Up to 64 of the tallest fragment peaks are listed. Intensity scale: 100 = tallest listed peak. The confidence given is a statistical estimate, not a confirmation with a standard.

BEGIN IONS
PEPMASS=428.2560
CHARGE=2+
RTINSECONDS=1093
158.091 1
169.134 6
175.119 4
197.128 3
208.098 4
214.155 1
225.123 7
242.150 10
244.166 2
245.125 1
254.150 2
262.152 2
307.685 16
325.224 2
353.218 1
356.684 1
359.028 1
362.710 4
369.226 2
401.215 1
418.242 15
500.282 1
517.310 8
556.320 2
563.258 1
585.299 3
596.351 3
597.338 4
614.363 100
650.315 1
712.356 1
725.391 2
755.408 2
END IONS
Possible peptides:
  LQPVGVSR (prob. 99%)
Elemental formula: C37H66N12O11; Calculated monoisotopic mass: 854.4974 Da
Interpreted peaks: {"175.12": "y1 +R", "262.15": "y2 +S", "418.24": "y4 +GV", "517.31": "y5 +V", "614.36": "y6 +P", "307.69": "y6(2+)", "242.15": "b2 +LQ", "158.09": "y1-17", "245.13": "y2-17", "401.22": "y4-17", "500.28": "y5-17", "596.35": "y6-18", "597.34": "y6-17", "725.39": "y7-17", "362.71": "y7-18(2+)", "225.12": "b2-17", "214.16": "a2", "169.13": "internal PV-28", "197.13": "internal PV", "254.15": "internal PVG", "353.22": "internal PVGV"}

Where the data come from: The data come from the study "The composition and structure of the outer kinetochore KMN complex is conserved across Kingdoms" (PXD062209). The analysed material came from Arabidopsis thaliana. Affinity purification coupled to mass spectrometry in Arabidopsis cell suspension cultures was used to define the composition of the outer kinetochore KMN complex in plants. DSN1, CSM1 (N- and C-terminal GSrhino fusions) and KNL1 (N-terminal fusion) served as baits, each purified in triplicate. Interactors were filtered against a large control AP-MS dataset of non-related baits. Conditions of this sample: material: cell suspension culture; extract: GSrhino affinity purification, on-bead digest. Digest: trypsin. These spectra were measured on Q Exactive.